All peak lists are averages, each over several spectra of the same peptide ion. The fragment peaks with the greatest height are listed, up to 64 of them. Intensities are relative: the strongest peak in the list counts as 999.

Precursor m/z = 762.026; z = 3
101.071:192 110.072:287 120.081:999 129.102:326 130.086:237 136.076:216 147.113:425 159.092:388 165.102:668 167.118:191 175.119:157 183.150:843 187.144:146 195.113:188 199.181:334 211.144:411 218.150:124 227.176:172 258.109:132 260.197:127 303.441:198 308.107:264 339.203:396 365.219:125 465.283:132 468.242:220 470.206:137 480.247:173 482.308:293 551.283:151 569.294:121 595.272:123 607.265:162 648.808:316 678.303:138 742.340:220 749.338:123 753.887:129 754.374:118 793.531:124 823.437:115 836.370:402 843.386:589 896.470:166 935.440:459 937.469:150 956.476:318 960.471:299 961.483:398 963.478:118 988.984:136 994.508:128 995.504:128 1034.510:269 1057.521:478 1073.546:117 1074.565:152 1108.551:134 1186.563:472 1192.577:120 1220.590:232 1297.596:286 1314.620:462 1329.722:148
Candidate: FC[+57.0215]GGSLINSQWVVSAAHC[+57.0215]YK - 0.99
Calculated mass: 2283.0565 Da
Explained intensity: 34%
Order taken from the database: F1-C2, G4-Q10, C18-Y19
Ions assigned: 120.08 = imm. F | 935.44 = y8 | 147.11 = y1 | 836.37 = y7 | 159.09 = imm. W | 129.10 = y1-H2O | 960.47 = y17^2+ | 110.07 = imm. H | 1034.51 = y9 | 308.11 = b2 | 130.09 = y1-NH3 | 1220.59 = y10 | 136.08 = imm. Y | 101.07 = imm. Q | 607.27 = y4 | 678.30 = y5 | 470.21 = y3 | 988.98 = y18^2+ | 749.34 = y6

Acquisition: Organism of origin: Escherichia coli. Peptides were fragmented with HCD.